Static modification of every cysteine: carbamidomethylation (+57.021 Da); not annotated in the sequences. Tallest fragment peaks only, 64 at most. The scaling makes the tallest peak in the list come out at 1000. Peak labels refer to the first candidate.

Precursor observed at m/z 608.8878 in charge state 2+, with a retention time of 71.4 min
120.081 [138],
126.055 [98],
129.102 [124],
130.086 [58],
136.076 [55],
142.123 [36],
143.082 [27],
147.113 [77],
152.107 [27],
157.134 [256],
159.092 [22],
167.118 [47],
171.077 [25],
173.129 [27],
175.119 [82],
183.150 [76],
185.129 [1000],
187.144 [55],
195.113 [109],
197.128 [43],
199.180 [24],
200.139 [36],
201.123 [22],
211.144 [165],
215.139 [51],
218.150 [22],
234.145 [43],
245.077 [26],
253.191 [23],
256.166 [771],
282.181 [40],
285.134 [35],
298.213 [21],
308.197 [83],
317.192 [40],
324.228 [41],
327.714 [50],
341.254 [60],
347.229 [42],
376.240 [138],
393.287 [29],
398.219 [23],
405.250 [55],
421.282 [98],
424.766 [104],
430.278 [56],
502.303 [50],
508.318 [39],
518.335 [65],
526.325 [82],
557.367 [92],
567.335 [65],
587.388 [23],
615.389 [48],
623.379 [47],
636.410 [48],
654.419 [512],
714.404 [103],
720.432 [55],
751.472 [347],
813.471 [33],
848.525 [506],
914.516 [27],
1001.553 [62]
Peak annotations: 147.113 y1; 234.145 y2; 347.229 y3; 557.367 y5; 654.419 y6; 327.714 y6^2; 751.472 y7; 376.240 y7^2; 848.525 y8; 424.766 y8^2; 185.129 b2; 256.166 b3; 129.102 y1-18; 130.086 y1-17; 636.410 y6-18; 508.318 y10-17^2; 167.118 b2-18; 157.134 a2; 143.082 internal AA; 173.129 internal LS-28; 183.150 internal LP-28; 195.113 internal PP; 201.123 internal LS; 211.144 internal LP; 282.181 internal ALP; 308.197 internal LPP; 324.228 internal PIL; 405.250 internal LPPP; 421.282 internal PPIL; 502.303 internal PPPPI; 518.335 internal PPPIL; 615.389 internal PPPPIL
Interpretation: IAALPPPPILSK [0.99]
Molecular formula: C59H101N13O14; Calculated mass: 1215.7591 Da; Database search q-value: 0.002; Source protein: SsuA/THI5-like domain-containing protein (TDE_0212, Q73R79); Residues: 266-277; Taxon: Treponema denticola; Residues the ladder does not order: I1-A2, P8-I9

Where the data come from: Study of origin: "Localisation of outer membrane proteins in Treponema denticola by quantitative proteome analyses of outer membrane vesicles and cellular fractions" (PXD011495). Sample: Treponema denticola ATCC 35405. Proteolytic enzyme: trypsin. How were the spectra acquired? On Q Exactive, using HCD.